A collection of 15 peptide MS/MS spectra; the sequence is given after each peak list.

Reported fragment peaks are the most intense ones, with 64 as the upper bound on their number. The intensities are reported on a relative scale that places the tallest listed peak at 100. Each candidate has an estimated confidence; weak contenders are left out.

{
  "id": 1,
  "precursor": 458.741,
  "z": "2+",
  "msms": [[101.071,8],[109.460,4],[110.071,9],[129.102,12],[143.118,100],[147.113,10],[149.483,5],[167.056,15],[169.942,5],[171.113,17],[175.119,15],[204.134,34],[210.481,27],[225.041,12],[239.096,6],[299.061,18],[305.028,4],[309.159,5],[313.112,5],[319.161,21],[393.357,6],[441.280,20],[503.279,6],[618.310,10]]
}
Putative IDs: {"AVQDALDGK": 0.99}
Share of listed intensity explained: 58%
From protein: Divalent metal cation transporter MntH (mntH, P96593)
Residues whose order the peaks leave open: A1-V2, A5-L6
Ion assignments:
| m/z | ion |
|---|---|
| 101.071 | imm. Q |
| 129.102 | y1-H2O |
| 143.118 | a2 |
| 147.113 | y1 |
| 171.113 | b2 |
| 204.134 | y2 |
| 319.161 | y3 |
| 503.279 | y5 |
| 618.310 | y6 |

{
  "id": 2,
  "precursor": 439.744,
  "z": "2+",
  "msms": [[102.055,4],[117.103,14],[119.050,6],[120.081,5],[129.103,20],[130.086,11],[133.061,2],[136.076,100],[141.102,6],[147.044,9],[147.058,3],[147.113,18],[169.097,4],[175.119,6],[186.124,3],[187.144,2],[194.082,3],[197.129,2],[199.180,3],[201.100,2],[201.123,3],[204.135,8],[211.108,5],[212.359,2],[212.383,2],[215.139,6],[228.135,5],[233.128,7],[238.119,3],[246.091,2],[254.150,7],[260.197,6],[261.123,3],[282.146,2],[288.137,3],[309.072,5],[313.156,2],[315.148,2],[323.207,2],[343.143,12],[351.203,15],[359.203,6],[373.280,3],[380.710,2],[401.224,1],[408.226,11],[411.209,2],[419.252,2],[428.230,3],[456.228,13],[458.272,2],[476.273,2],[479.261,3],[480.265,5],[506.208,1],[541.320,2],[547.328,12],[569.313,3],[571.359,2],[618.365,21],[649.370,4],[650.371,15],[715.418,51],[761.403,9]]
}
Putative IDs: {"YPAC[+71.0371]ILK": 0.90}
From protein: Iron-sulfur cluster assembly protein SufB (sufB, O32162)
Ion assignments:
| m/z | ion |
|---|---|
| 129.103 | y1-H2O |
| 130.086 | y1-NH3 |
| 136.076 | imm. Y |
| 141.102 | internal-PA-CO |
| 147.113 | y1 |
| 169.097 | internal-PA |
| 233.128 | a2 |
| 246.091 | internal-AC[+71.0371] |
| 260.197 | y2 |
| 261.123 | b2 |
| 288.137 | internal-C[+71.0371]I |
| 343.143 | internal-PAC[+71.0371] |
| 373.280 | y3 |
| 401.224 | internal-C[+71.0371]IL |
| 456.228 | internal-PAC[+71.0371]I |
| 506.208 | b4 |
| 547.328 | y4 |
| 569.313 | internal-PAC[+71.0371]IL |
| 618.365 | y5 |
| 715.418 | y6 |

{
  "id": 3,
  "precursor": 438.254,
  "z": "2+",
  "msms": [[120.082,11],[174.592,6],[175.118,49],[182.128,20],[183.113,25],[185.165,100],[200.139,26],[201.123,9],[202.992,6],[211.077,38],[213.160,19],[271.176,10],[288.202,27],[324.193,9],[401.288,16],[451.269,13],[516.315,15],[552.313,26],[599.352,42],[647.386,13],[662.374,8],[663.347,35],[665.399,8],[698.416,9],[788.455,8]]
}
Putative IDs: {"LVM[+15.9949]DLIR": 0.99}
Share of listed intensity explained: 59%
From protein: Large ribosomal subunit protein uL22 (rplV, P42060)
Residues whose order the peaks leave open: L1-V2
Ion assignments:
| m/z | ion |
|---|---|
| 175.118 | y1 |
| 185.165 | a2 |
| 213.160 | b2 |
| 271.176 | y2-NH3 |
| 288.202 | y2 |
| 401.288 | y3 |
| 516.315 | y4 |
| 599.352 | y5-CH4SO |
| 663.347 | y5 |
| 698.416 | y6-CH4SO |

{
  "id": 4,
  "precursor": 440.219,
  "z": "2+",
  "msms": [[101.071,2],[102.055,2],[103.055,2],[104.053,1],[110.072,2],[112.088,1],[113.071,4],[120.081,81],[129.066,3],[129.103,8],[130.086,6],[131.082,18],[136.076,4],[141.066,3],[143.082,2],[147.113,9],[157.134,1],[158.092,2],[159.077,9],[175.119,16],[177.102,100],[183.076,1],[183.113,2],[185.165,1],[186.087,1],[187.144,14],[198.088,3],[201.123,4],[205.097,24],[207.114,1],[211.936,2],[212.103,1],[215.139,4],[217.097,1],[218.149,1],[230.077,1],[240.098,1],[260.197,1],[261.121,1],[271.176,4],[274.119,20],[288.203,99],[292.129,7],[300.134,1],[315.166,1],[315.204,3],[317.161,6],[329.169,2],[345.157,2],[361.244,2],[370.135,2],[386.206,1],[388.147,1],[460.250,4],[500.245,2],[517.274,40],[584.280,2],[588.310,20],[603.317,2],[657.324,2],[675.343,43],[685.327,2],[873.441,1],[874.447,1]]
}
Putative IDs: {"GFSAGGDIR": 0.99}
Share of listed intensity explained: 82%
From protein: Putative enoyl-CoA hydratase/isomerase YhaR (yhaR, O07533)
Residues whose order the peaks leave open: G1-F2, G6-D7
Ion assignments:
| m/z | ion |
|---|---|
| 101.071 | internal-AG-CO |
| 112.088 | imm. R-NH3 |
| 120.081 | imm. F |
| 129.066 | internal-AG |
| 131.082 | internal-SA-CO |
| 141.066 | internal-SA-H2O |
| 158.092 | y1-NH3 |
| 159.077 | internal-SA |
| 175.119 | y1 |
| 177.102 | a2 |
| 186.087 | internal-AGG |
| 205.097 | b2 |
| 230.077 | internal-GGD |
| 271.176 | y2-NH3 |
| 274.119 | b3-H2O |
| 288.203 | y2 |
| 292.129 | b3 |
| 329.169 | y7-H2O 2+ |
| 345.157 | b4-H2O |
| 386.206 | y3-NH3 |
| 460.250 | y4 |
| 500.245 | y5-NH3 |
| 517.274 | y5 |
| 588.310 | y6 |
| 675.343 | y7 |

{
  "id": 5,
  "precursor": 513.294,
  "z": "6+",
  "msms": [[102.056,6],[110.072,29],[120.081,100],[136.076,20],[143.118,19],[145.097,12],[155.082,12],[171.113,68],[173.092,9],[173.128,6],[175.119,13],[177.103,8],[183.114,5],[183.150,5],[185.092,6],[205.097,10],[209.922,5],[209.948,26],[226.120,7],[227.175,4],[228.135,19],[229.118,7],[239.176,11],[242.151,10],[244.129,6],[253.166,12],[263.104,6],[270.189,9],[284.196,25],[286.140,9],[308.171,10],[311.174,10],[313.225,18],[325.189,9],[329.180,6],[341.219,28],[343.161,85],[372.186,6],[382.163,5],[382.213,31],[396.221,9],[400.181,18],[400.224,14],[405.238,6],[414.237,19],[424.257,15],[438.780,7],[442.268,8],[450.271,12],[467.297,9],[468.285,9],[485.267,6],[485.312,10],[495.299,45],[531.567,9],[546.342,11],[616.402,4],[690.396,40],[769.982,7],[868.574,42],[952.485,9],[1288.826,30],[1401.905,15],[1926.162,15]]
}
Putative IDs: {"IRLYSGFDPTADSLHIGHLLPILTLRR": 0.90}
Share of listed intensity explained: 33%
From protein: Tyrosine--tRNA ligase 1 (tyrS1, P22326)
Residues whose order the peaks leave open: I1-R2, L3-Y4, S5-G6, F7-D8, P9-L14, H18-L20, P21-R26
Ion assignments:
| m/z | ion |
|---|---|
| 110.072 | imm. H |
| 120.081 | imm. F |
| 136.076 | imm. Y |
| 175.119 | y1 |
| 253.166 | b2-NH3 |
| 270.189 | b2 |
| 308.171 | internal-HIG |
| 546.342 | b4 |
| 616.402 | y10 2+ |
| 690.396 | b6 |
| 769.982 | y13 2+ |
| 868.574 | y7 |
| 952.485 | b8 |
| 1288.826 | y11 |
| 1401.905 | y12 |

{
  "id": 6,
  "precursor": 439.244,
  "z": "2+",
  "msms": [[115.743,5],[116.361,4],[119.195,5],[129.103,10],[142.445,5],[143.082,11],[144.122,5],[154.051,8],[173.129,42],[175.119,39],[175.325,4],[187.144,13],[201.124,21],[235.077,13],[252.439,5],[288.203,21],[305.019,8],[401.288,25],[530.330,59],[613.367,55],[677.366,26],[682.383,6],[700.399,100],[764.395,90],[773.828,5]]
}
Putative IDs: {"ISM[+15.9949]EILR": 0.95, "ISM[+15.9949]ELIR": 0.05}
Share of listed intensity explained: 84%
Residues whose order the peaks leave open: none
Ion assignments, assuming the first:
| m/z | ion |
|---|---|
| 173.129 | a2 |
| 175.119 | y1 |
| 201.124 | b2 |
| 235.077 | internal-SM[+15.9949] |
| 288.203 | y2 |
| 401.288 | y3 |
| 530.330 | y4 |
| 613.367 | y5-CH4SO |
| 677.366 | y5 |
| 700.399 | y6-CH4SO |
| 764.395 | y6 |

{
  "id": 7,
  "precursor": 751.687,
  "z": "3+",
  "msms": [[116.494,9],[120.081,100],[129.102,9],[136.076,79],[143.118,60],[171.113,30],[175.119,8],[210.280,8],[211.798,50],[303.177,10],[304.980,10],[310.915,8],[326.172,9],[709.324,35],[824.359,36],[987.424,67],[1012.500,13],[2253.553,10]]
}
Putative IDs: {"AVGYTGAGTVEFIYDYNEQR": 0.90}
Share of listed intensity explained: 77%
From protein: Biotin carboxylase 1 (accC1, P49787)
Residues whose order the peaks leave open: A1-V2, G3-I13, Y16-E18
Ion assignments:
| m/z | ion |
|---|---|
| 120.081 | imm. F |
| 136.076 | imm. Y |
| 143.118 | a2 |
| 171.113 | b2 |
| 175.119 | y1 |
| 303.177 | y2 |
| 709.324 | y5 |
| 824.359 | y6 |
| 987.424 | y7 |

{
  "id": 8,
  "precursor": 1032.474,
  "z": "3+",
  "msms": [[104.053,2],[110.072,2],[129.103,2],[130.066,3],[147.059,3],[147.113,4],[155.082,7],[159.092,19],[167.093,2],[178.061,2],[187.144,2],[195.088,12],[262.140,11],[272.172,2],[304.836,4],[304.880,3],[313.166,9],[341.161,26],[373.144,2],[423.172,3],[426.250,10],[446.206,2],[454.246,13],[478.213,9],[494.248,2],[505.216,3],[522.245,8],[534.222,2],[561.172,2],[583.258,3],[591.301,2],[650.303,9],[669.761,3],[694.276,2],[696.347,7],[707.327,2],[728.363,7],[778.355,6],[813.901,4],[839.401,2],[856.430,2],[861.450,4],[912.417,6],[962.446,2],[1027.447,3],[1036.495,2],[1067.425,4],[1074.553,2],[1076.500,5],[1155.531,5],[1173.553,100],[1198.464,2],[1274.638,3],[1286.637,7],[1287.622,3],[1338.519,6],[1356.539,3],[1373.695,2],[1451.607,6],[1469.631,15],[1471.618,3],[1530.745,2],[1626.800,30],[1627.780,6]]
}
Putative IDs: {"GHNNVQGAC[+71.0371]DMGTLPGWLPGYQHITDDK": 0.90}
From protein: Putative formate dehydrogenase YrhE (yrhE, Q795Y4)
Ion assignments:
| m/z | ion |
|---|---|
| 104.053 | imm. M |
| 110.072 | imm. H |
| 129.103 | y1-H2O |
| 147.113 | y1 |
| 155.082 | internal-PG |
| 159.092 | imm. W |
| 167.093 | a2 |
| 195.088 | b2 |
| 262.140 | y2 |
| 341.161 | internal-PGW |
| 423.172 | b4 |
| 446.206 | internal-PGYQ |
| 454.246 | internal-LPGW |
| 478.213 | y4 |
| 494.248 | a5 |
| 505.216 | b5-NH3 |
| 522.245 | b5 |
| 534.222 | b10 2+ |
| 591.301 | y5 |
| 650.303 | b6 |
| 669.761 | b13-H2O 2+ |
| 696.347 | internal-PGYQHI |
| 707.327 | b7 |
| 728.363 | y6 |
| 778.355 | b8 |
| 813.901 | y14 2+ |
| 839.401 | y7-NH3 |
| 856.430 | y7 |
| 861.450 | y15-H2O 2+ |
| 1067.425 | b10 |
| 1076.500 | y9 |
| 1155.531 | y10-H2O |
| 1173.553 | y10 |
| 1198.464 | b11 |
| 1286.637 | y11 |
| 1338.519 | b13-H2O |
| 1356.539 | b13 |
| 1451.607 | b14-H2O |
| 1469.631 | b14 |
| 1626.800 | y14 |

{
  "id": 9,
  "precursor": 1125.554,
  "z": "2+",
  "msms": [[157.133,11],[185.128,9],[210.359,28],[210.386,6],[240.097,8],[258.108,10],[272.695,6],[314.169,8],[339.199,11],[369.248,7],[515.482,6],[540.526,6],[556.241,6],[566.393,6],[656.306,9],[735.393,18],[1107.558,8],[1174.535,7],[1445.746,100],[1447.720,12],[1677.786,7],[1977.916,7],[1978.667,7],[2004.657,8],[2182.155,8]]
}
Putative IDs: {"AIEQMTMPQLGESVTEGTISK": 0.90}
Share of listed intensity explained: 58%
From protein: Lipoamide acyltransferase component of branched-chain alpha-keto acid dehydrogenase complex (bfmBB, P37942)
Residues whose order the peaks leave open: A1-I2, Q4-M7, P8-L10, G11-V14, T15-K21
Ion assignments:
| m/z | ion |
|---|---|
| 157.133 | a2 |
| 185.128 | b2 |
| 240.097 | internal-EQ-H2O |
| 258.108 | internal-EQ |
| 314.169 | b3 |
| 556.241 | b5-NH3 |
| 656.306 | b6-H2O |
| 735.393 | y7 |
| 1107.558 | y11 |
| 1445.746 | y14 |

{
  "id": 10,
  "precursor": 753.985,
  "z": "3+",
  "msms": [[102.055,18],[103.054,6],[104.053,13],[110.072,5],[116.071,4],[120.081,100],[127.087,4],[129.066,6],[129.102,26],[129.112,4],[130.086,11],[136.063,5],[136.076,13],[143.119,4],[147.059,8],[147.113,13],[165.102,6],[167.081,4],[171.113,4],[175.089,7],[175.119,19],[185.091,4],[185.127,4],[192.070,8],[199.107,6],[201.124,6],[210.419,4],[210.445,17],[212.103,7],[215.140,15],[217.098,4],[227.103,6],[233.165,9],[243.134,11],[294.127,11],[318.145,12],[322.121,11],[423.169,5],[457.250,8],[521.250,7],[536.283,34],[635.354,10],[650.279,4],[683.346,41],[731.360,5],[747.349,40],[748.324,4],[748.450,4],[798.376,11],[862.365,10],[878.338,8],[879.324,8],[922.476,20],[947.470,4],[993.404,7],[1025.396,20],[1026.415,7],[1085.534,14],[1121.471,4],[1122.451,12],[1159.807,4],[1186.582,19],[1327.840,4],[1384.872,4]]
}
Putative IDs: {"KMDENMEFLEMDPEM[+15.9949]AQR": 0.90}
Share of listed intensity explained: 45%
From protein: Vegetative protein 296 (sufC, P80866)
Residues whose order the peaks leave open: K1-E7, P13-E14, M15-Q17
Ion assignments:
| m/z | ion |
|---|---|
| 102.055 | imm. E |
| 104.053 | imm. M |
| 120.081 | imm. F |
| 129.112 | imm. R |
| 175.119 | y1 |
| 423.169 | y7-NH3 2+ |
| 457.250 | y4-CH4SO |
| 521.250 | y4 |
| 683.346 | y6-CH4SO |
| 747.349 | y6 |
| 798.376 | y7-CH4SO |
| 862.365 | y7 |
| 878.338 | b7 |
| 993.404 | y8 |
| 1025.396 | b8 |
| 1121.471 | b9-NH3 |
| 1122.451 | y9 |

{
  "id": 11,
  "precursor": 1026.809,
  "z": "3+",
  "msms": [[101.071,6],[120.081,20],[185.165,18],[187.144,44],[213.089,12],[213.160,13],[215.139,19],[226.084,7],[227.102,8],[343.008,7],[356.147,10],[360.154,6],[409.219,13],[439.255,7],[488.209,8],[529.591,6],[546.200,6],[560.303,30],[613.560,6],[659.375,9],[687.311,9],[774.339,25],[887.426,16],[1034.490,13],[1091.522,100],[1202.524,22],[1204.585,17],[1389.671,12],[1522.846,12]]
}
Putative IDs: {"TLETETNHEFPDFQGGAIGFLSYDYAR": 0.90}
Share of listed intensity explained: 71%
From protein: Aminodeoxychorismate synthase component 1 (pabB, P28820)
Residues whose order the peaks leave open: T1-L2, E3-F10, P11-Q14, G15-A17, Y23-D24, Y25-R27
Ion assignments:
| m/z | ion |
|---|---|
| 101.071 | imm. Q |
| 120.081 | imm. F |
| 187.144 | a2 |
| 213.089 | internal-PD |
| 215.139 | b2 |
| 360.154 | internal-FPD |
| 409.219 | y3 |
| 488.209 | internal-PDFQ |
| 687.311 | y5 |
| 774.339 | y6 |
| 887.426 | y7 |
| 1034.490 | y8 |
| 1091.522 | y9 |
| 1202.524 | b10 |
| 1204.585 | y10 |
| 1389.671 | y13 |

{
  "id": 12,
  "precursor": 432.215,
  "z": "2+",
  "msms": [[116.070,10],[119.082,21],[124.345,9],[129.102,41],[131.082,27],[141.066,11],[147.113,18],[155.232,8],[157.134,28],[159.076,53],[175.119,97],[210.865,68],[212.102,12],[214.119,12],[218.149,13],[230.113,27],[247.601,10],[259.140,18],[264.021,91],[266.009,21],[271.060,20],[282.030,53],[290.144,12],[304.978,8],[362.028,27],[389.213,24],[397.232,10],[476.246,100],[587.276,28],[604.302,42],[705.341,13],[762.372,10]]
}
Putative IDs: {"TGTQSVDR": 0.99}
Share of listed intensity explained: 46%
From protein: 2-succinyl-5-enolpyruvyl-6-hydroxy-3-cyclohexene-1-carboxylate synthase (menD, P23970)
Residues whose order the peaks leave open: none
Ion assignments:
| m/z | ion |
|---|---|
| 131.082 | a2 |
| 141.066 | b2-H2O |
| 159.076 | b2 |
| 175.119 | y1 |
| 230.113 | y4-NH3 2+ |
| 290.144 | y2 |
| 389.213 | y3 |
| 476.246 | y4 |
| 587.276 | y5-NH3 |
| 604.302 | y5 |
| 762.372 | y7 |

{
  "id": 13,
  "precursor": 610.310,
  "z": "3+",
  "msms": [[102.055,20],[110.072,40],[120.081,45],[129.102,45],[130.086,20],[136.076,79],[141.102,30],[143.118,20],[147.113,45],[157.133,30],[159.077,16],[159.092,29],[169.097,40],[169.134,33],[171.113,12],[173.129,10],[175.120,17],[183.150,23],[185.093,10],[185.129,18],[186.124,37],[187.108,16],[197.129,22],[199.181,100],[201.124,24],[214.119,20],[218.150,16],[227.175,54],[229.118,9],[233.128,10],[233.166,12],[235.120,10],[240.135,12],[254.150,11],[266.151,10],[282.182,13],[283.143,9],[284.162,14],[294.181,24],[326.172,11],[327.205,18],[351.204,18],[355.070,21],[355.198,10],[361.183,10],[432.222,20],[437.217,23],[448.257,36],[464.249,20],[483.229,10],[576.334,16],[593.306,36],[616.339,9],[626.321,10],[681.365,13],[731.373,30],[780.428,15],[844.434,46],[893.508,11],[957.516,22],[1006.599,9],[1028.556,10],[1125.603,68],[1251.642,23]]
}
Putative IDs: {"IIATMNEDPIDAIAGER": 0.90}
Share of listed intensity explained: 17%
From protein: Transcriptional activator RocR (rocR, P38022)
Residues whose order the peaks leave open: A3-I10, A12-I13, G15-E16
Ion assignments:
| m/z | ion |
|---|---|
| 102.055 | imm. E |
| 175.120 | y1 |
| 199.181 | a2 |
| 227.175 | b2 |
| 361.183 | y3 |
| 432.222 | y4 |
| 616.339 | y6 |
| 731.373 | y7 |

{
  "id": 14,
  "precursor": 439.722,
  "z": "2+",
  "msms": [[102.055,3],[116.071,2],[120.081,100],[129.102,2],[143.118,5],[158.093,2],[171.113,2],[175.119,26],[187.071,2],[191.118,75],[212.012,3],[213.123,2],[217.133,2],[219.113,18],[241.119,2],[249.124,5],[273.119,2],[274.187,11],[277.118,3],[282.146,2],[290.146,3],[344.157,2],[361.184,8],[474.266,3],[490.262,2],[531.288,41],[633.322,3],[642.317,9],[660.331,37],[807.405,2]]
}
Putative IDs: {"AFEGLADR": 0.99}
Share of listed intensity explained: 92%
From protein: Signal recognition particle protein (ffh, P37105)
Residues whose order the peaks leave open: none
Ion assignments:
| m/z | ion |
|---|---|
| 102.055 | imm. E |
| 120.081 | imm. F |
| 143.118 | internal-GL-CO |
| 158.093 | y1-NH3 |
| 171.113 | internal-GL |
| 175.119 | y1 |
| 187.071 | internal-EG |
| 191.118 | a2 |
| 219.113 | b2 |
| 249.124 | internal-FE-CO |
| 273.119 | y2-NH3 |
| 277.118 | internal-FE |
| 290.146 | y2 |
| 344.157 | y3-NH3 |
| 361.184 | y3 |
| 474.266 | y4 |
| 531.288 | y5 |
| 642.317 | y6-H2O |
| 660.331 | y6 |
| 807.405 | y7 |

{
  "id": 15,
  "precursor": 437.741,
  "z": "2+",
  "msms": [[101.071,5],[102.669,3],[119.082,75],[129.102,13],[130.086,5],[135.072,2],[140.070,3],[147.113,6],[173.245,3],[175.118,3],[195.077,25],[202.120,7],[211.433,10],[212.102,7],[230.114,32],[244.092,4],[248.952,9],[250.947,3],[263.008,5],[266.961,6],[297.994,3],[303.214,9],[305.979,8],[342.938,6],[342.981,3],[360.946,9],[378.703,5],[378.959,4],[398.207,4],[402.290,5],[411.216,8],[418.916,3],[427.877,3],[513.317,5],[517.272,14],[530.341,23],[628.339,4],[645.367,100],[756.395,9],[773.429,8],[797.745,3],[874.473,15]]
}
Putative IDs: {"TQDQVRK": 0.99}
Share of listed intensity explained: 53%
From protein: ATP-dependent Clp protease ATP-binding subunit ClpX (clpX, P50866)
Residues whose order the peaks leave open: Q4-V5
Ion assignments:
| m/z | ion |
|---|---|
| 101.071 | imm. Q |
| 129.102 | y1-H2O |
| 130.086 | y1-NH3 |
| 147.113 | y1 |
| 202.120 | a2 |
| 212.102 | b2-H2O |
| 230.114 | b2 |
| 244.092 | internal-QD |
| 303.214 | y2 |
| 378.703 | y6-NH3 2+ |
| 513.317 | y4-NH3 |
| 530.341 | y4 |
| 628.339 | y5-NH3 |
| 645.367 | y5 |
| 756.395 | y6-NH3 |
| 773.429 | y6 |
| 874.473 | prec |

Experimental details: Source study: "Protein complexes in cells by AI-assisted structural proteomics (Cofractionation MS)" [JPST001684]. The biological material was derived from Bacillus subtilis subsp. subtilis str. 168. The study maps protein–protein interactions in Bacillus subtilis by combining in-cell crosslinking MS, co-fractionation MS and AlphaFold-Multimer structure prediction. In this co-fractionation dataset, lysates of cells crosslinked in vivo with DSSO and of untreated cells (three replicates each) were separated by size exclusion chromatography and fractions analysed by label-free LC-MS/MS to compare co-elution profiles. The proteins were cleaved with trypsin. Tandem mass spectra were obtained on Q Exactive.